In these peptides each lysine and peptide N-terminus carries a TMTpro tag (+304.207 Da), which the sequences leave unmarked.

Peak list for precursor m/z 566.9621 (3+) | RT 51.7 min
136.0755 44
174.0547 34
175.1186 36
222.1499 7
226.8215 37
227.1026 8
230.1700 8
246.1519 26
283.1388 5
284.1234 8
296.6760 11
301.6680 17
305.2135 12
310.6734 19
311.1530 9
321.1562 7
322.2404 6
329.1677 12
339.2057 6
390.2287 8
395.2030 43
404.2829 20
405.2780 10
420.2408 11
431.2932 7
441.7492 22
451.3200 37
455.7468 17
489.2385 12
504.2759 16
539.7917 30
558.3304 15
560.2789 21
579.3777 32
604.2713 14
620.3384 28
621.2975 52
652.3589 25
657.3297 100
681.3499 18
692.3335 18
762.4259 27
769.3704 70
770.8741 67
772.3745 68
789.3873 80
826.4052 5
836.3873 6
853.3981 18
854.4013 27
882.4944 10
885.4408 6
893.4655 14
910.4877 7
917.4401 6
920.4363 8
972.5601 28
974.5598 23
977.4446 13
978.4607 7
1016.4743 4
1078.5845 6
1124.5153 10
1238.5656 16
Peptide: RNFGMPAPEGYR
How sure: high, 99%
Monoisotopic mass: 1697.8632 Da | Precursor mass error: +0.7 ppm | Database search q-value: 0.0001 | Measured neutral mass: 1697.864 Da | Order not shown by the fragments: P8-E9
Fragment assignments: {"immonium Y": 136.0755, "y1": 175.1186, "internal PE": 227.1026, "internal PEG": 284.1234, "tag ion": 305.2135, "y5^2+": 311.1530, "y2-NH3": 321.1562, "b4^2+": 390.2287, "y3": 395.2030, "b5^2+": 455.7468, "b6^2+": 504.2759, "b7^2+": 539.7917, "b2-NH3": 558.3304, "y5-NH3": 604.2713, "y5": 621.2975, "b10^2+": 681.3499, "y6": 692.3335, "b4-NH3": 762.4259, "y7": 789.3873, "a5": 882.4944, "b5-NH3": 893.4655, "b5": 910.4877, "y8": 920.4363, "y9": 977.4446, "b7": 1078.5845, "y10": 1124.5153, "y11": 1238.5656}

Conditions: Enzymatic digestion was performed using trypsin. Analysis was carried out on Orbitrap Fusion Lumos.